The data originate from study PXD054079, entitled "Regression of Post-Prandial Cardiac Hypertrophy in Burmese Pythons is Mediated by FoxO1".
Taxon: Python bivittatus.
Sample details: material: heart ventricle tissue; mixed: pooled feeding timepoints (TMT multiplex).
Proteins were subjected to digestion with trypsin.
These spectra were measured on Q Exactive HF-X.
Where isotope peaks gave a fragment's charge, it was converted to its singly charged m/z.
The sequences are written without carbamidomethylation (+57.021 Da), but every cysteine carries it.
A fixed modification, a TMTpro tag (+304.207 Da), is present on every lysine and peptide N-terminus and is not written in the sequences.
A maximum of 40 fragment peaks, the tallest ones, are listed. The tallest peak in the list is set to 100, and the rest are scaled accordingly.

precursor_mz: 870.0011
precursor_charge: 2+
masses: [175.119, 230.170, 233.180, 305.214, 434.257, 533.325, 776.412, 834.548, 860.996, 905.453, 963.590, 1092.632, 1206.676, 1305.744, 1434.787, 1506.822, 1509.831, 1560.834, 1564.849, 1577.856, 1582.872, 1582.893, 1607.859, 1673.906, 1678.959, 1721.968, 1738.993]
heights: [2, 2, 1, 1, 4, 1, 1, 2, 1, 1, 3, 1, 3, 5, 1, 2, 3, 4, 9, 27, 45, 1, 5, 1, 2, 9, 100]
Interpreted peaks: y1 = 175.119 | y4 = 834.548 | y5 = 963.590 | y6 = 1092.632 | y7 = 1206.676 | y8 = 1305.744 | b1 = 434.257 | b2 = 533.325 | b4 = 776.412 | b5 = 905.453 | parent-18(2+) = 860.996 | parent = 1738.993 | intact tag = 305.214
Match: EVNEELNKR
Match probability: 0.90
Modified residues: only the fixed ones
Calculated monoisotopic mass: 1737.9870 Da
Matched intensity: 53%
Bond coverage: 6 of 8
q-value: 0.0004
Source protein: Large ribosomal subunit protein bL19m (MRPL19, A0A9F2RCV6)
Location: 267-275
Protein's organism: Python bivittatus
Precursor neutral mass: 1737.988 Da
Order not shown by the fragments: L6-K8